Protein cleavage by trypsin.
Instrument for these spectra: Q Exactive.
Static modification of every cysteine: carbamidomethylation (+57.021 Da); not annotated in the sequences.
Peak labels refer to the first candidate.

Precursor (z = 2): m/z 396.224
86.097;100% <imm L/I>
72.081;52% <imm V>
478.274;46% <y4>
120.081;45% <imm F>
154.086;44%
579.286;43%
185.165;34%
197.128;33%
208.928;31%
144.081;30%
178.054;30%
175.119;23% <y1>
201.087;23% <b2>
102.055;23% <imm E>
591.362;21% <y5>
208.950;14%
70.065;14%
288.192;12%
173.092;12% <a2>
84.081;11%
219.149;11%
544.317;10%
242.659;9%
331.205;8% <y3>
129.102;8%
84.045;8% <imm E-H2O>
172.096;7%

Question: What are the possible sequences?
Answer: AEIFVGR
Estimated confidence: fairly high, 95%
Lower-ranked matches: none

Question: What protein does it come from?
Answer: SARP family transcriptional regulator fused with ATPase domain (RAM_41710, A0A9R0UD83), residues 274 to 280.

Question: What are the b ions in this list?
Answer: b2.

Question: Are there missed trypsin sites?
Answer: No missed sites.

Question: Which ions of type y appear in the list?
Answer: y1, y3, y4 and y5.